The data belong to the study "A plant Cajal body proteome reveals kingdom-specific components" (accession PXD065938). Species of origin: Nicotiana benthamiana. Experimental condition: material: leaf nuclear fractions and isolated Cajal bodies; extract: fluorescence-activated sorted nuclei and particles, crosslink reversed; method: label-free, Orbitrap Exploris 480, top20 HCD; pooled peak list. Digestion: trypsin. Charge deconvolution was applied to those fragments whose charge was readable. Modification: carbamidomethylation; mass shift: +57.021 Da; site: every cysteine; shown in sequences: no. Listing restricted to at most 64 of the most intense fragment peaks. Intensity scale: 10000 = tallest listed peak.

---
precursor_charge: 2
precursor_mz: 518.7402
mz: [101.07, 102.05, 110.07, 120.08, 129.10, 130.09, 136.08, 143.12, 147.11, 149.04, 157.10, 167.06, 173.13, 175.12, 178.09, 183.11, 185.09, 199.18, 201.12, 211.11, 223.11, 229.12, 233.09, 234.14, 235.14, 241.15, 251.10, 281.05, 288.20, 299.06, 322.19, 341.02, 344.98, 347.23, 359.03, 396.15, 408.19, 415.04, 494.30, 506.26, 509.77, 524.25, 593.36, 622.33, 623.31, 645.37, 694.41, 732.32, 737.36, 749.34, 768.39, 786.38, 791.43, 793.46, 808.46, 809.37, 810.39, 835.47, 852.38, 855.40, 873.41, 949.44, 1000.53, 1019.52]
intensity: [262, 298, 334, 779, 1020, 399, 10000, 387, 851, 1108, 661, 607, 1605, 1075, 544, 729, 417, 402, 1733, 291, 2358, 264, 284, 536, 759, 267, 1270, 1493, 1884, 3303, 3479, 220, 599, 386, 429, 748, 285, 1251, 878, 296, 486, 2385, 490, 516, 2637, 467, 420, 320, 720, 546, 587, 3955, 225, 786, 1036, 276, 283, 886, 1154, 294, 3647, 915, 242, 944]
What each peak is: 175.12 = y1, 322.19 = y2, 622.33 = y6, 737.36 = y7, 852.38 = y8, 949.44 = y9, 185.09 = b2, 157.10 = a2, 120.08 = imm F
Possible sequences:
- SPDDGGSVFR (confidence 80%)
- other (confidence 20%)
Neutral mass: 1035.466 Da